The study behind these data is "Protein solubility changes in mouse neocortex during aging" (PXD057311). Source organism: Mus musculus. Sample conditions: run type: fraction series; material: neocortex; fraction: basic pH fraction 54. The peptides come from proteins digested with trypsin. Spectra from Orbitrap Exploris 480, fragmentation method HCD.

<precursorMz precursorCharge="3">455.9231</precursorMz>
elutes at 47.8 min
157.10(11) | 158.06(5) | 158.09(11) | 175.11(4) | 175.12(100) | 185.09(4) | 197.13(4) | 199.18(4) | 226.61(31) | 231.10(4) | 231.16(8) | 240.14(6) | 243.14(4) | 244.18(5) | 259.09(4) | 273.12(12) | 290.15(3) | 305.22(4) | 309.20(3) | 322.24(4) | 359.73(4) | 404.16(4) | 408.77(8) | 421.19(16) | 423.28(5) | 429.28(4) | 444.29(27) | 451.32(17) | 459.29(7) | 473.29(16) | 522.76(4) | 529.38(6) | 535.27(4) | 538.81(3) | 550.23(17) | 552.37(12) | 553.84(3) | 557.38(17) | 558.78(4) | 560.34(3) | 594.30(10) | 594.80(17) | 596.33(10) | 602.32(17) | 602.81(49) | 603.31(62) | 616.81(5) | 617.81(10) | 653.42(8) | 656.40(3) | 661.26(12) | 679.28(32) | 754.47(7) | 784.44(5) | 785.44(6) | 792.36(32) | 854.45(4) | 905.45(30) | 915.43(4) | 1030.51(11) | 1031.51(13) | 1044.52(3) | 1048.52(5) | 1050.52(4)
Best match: (+304.21)-RIIEEMDR
Conf.: 99%
Modifications: a TMTpro tag on the N-terminus
Formula: C51[13C]7H101N15[15N]2O18S
Error: +5.0 ppm
Intensity explained: 45%
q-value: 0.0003
Protein's organism: Mus musculus
Order not fixed by the main ion series: none
What each peak is: 158.09: y1-NH3, 175.12: y1, 231.10: internal-EE-CO, 231.16: b1++, 243.14: internal-IE, 259.09: internal-EE, 273.12: y2-NH3, 290.15: y2, 305.22: whole tag, 404.16: y3-NH3, 408.77: b4++, 421.19: y3, 473.29: b5++, 538.81: b6++, 550.23: y4, 557.38: b2-NH3, 596.33: b7++, 661.26: y5-H2O, 679.28: y5, 792.36: y6, 905.45: y7